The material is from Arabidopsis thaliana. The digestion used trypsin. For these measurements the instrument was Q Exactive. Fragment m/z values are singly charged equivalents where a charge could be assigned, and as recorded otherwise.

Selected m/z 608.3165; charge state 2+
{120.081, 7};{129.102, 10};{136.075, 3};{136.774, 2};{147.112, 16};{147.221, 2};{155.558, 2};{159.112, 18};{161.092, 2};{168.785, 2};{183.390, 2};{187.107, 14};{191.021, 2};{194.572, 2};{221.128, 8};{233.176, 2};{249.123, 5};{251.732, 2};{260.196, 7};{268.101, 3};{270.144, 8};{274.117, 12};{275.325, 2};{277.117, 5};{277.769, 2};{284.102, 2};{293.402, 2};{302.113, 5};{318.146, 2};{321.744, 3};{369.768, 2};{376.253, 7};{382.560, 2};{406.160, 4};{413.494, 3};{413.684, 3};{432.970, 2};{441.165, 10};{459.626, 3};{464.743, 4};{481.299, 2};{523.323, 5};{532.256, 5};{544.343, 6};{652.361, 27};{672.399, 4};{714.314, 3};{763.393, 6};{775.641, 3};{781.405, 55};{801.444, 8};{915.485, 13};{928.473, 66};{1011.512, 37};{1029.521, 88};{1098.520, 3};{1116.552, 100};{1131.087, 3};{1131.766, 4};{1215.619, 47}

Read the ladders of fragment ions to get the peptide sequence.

The neutral mass of the precursor (m/z 608.3165, 2+) is 1214.618 Da.

The y ions, taken from the C-terminus, build up from water plus a proton (19.018):
y1 147.112: +128.094 = K
y3 376.253: +229.141 = possibly K + T
y4 523.323: +147.070 = F
y5 652.361: +129.038 = E
y6 781.405: +129.044 = E
y7 928.473: +147.068 = F
y8 1029.521: +101.048 = T
y9 1116.552: +87.031 = S
From the final y ion to the full peptide (MH+): 99.07 = V

Sequence with mass gaps: VSTFEEF<gap 229.141>K.

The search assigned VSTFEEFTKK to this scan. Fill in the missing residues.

- TK: calculated 229.143, observed 229.141
The peptide's calculated mass is 1214.618 Da.

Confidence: high
Explained peaks: y9 at 1116.552; y8 at 1029.521; y7 at 928.473; y6 at 781.405; precursor at 1215.619; y8-H2O at 1011.512; y5 at 652.361; a2 at 159.112; y1 at 147.112; b2 at 187.107; y1-H2O at 129.102; b3-H2O at 270.144; internal-TF-CO at 221.128; imm F at 120.081; y3 at 376.253; y6-H2O at 763.393; y4 at 523.323; internal-TF at 249.123; internal-FE at 277.117; y7^2 at 464.743; internal-FEE at 406.160